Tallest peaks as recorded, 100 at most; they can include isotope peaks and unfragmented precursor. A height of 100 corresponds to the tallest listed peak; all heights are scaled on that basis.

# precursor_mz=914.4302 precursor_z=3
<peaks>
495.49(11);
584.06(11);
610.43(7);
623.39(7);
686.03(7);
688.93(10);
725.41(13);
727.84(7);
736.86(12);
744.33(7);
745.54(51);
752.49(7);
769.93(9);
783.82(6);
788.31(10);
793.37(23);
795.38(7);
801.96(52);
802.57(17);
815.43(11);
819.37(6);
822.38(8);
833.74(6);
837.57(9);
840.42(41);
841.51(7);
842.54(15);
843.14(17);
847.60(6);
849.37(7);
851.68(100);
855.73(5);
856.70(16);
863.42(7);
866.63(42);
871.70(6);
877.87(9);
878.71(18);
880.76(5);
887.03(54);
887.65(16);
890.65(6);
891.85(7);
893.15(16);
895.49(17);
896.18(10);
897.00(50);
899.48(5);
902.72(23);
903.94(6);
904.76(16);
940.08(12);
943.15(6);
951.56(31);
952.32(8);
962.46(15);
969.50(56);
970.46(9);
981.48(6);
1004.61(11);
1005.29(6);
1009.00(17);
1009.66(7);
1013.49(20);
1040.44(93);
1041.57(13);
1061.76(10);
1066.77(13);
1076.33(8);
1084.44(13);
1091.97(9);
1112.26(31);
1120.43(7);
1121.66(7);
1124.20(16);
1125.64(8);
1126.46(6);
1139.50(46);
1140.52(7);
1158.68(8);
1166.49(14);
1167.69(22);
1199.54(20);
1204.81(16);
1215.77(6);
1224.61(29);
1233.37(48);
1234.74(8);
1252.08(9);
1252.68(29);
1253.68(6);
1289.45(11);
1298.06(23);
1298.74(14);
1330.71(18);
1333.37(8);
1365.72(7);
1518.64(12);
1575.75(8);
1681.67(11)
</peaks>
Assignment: M(ox)EGGQTNEFRPLILVAEDDDSNFK
ID confidence: 99%
Lower-ranked matches: n/a
Monoisotopic mass: 2740.2650 Da; Precursor mass error: +1.4 ppm; Intensity explained: 57%; Source protein: Response regulator (barA_2, A0A0N7I9N5); Precursor neutral mass: 2740.269 Da; Stretches of unproven order: M1-E2, G4-Q5, P11-L12, S21-K24
What each peak is: 851.68 b(15)++; 1040.44 y(9); 969.50 y(8); 887.03 b(16)++; 801.96 b(14)++; 745.54 b(13)++; 1233.37 y(22)++; 1139.50 y(10); 866.63 y(15)++; 840.42 y(7); 1112.26 y(19)++; 951.56 b(17)++; 1252.68 y(11); 1298.06 b(23)++ or y(23)++; 1009.00 b(18)++; 1204.81 y(21)++; 1124.20 b(20)++; 842.54 b(15)-H2O++; 1166.49 b(10); 1041.57 y(9) 13C; 725.41 y(6); 1066.77 b(19)++; 940.08 y(16)++; 584.06 b(10)++; 1004.61 y(17)++; 688.93 b(12)++; 1061.76 y(18)++; 970.46 y(8) 13C; 1158.68 b(21)-H2O++; 1575.75 y(14); 822.38 y(7)-H2O; 841.51 y(7) 13C; 863.42 b(8); 1365.72 y(12); 610.43 y(5); 1140.52 y(10) 13C; 1215.77 b(22)-H2O++; 1253.68 y(11) 13C

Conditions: The sample was sourced from Bacteroides thetaiotaomicron. Sample conditions: strain: 3731. The proteins had been digested by trypsin. These are CID spectra acquired on LTQ Orbitrap Classic. Expect fragment mass errors of up to 0.5 m/z.